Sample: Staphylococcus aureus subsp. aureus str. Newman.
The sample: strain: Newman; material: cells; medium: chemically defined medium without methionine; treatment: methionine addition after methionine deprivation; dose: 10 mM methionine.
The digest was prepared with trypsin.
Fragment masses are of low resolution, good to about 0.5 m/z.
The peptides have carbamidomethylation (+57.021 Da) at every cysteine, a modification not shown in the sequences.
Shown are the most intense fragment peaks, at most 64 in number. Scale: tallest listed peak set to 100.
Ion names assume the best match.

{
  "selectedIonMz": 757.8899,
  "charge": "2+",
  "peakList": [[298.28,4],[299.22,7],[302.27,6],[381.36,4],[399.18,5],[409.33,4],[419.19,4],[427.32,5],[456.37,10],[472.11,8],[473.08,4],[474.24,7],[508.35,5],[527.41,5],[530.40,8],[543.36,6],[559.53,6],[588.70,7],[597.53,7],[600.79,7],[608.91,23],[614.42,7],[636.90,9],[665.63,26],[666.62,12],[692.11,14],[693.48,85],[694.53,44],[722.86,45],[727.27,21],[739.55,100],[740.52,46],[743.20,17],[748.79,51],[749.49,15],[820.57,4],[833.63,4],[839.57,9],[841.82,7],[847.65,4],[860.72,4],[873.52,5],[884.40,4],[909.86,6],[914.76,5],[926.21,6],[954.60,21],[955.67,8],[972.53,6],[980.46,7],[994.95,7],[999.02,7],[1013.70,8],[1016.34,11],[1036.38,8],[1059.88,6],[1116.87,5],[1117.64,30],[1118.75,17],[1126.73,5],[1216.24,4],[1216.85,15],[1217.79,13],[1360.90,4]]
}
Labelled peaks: 748.79 is p-H2O^2+ | 722.86 is y(12)^2+ | 1117.64 is y(9) | 665.63 is y(11)^2+ | 608.91 is y(10)^2+ | 954.60 is y(8) | 1118.75 is y(9) 13C | 1216.85 is y(10) | 1217.79 is y(10) 13C | 839.57 is y(7) | 1013.70 is b(9) | 955.67 is y(8) 13C | 614.42 is y(5)-NH3 | 299.22 is b(3) | 543.36 is b(5)-H2O | 559.53 is y(9)^2+ | 1126.73 is b(10) | 884.40 is b(8) | 1360.90 is b(12) | 381.36 is b(4)-NH3
Putative peptide: ANIVYDAHEIYAK[Label:13C(6)15N(2)] [secure]
Theoretical neutral mass: 1513.7656 Da
Error: -0.3 ppm
Explained intensity: 35%
Bonds covered: 10 of 12
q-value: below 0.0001
Protein match: Capsular polysaccharide biosynthesis protein CapI (capI, A0A0H3KA17)
Protein positions: 110-122
Observed mass: 1513.765 Da
Residues whose order the peaks leave open: A7-H8, Y11-A12